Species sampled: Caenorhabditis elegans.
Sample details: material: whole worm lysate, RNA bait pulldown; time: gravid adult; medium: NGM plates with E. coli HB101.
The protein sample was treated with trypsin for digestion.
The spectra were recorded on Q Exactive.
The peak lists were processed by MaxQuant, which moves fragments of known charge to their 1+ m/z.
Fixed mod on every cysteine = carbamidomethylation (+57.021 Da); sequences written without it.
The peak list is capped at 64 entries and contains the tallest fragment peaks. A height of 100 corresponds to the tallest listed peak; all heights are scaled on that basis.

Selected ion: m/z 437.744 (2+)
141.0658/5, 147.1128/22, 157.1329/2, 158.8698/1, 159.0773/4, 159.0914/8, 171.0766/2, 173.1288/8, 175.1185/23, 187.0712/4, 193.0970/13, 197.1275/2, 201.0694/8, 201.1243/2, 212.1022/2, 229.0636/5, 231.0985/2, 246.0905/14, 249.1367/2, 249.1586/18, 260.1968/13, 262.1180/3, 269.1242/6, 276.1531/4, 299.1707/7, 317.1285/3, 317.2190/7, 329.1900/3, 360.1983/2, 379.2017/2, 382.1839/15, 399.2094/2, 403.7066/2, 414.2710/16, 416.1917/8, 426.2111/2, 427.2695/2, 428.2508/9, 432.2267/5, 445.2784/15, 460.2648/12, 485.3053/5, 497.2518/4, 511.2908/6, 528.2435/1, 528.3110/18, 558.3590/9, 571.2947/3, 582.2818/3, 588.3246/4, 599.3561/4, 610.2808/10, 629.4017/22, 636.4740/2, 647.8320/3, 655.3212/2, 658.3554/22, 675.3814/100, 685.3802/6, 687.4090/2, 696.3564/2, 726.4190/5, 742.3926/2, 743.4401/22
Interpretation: MNAIQGLK - firm, 99%
PTMs: none
Theoretical neutral mass: 873.4742 Da
Bonds covered: 7 of 7
Source protein: Pre-rRNA-processing protein Ipi1 N-terminal domain-containing protein (CELE_Y48A6C.4, Q9XWK5)
Taxon: Caenorhabditis elegans
Explained peaks:
- y1, 147.11
- y2, 260.20
- y3, 317.22
- y4, 445.28
- y5, 558.36
- y6, 629.40
- y7, 743.44
- b2, 246.09
- b3, 317.13
- y4-H2O, 427.27
- y4-NH3, 428.25
- y7-NH3, 726.42
- b2-NH3, 229.06
- int(NAI), 299.17